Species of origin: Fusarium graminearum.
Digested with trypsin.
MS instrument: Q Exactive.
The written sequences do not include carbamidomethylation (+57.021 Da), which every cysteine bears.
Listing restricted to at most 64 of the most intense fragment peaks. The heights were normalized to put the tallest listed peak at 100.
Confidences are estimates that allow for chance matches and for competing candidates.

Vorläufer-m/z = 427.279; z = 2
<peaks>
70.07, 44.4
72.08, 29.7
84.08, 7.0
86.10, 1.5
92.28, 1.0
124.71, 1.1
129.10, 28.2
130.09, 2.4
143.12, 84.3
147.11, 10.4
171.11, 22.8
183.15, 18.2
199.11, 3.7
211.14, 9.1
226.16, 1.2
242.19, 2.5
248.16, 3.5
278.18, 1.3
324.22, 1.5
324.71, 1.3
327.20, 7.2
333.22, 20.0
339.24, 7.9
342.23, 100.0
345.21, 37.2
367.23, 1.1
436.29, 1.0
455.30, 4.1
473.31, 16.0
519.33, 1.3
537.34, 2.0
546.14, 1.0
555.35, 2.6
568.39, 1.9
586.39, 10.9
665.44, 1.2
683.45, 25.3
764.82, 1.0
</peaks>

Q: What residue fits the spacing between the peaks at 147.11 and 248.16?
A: The residue mass of threonine (T) is 101.05, which matches the gap of 101.05.

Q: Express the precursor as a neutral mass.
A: Neutral mass = 2 × (m/z − 1.00728) = 852.543 Da.

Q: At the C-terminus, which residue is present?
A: Lysine (K).

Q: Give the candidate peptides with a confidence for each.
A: AVPLKPTK
Reliability: 99%

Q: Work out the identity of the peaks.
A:
m/z 342.23: y6^2
m/z 143.12: a2
m/z 70.07: P immonium
m/z 345.21: y3
m/z 72.08: V immonium
m/z 129.10: y1-18
m/z 683.45: y6
m/z 171.11: b2
m/z 333.22: y6-18^2
m/z 183.15: internal PL-28
m/z 473.31: y4
m/z 586.39: y5
m/z 147.11: y1
m/z 211.14: internal PL
m/z 339.24: internal PLK
m/z 327.20: y3-18
m/z 84.08: K-17 immonium
m/z 455.30: y4-18
m/z 199.11: internal PT
m/z 248.16: y2
m/z 242.19: internal LK
m/z 130.09: y1-17
m/z 537.34: internal PLKPT
m/z 568.39: y5-18
m/z 86.10: L/I immonium
m/z 226.16: internal KP
m/z 665.44: y6-18
m/z 436.29: internal PLKP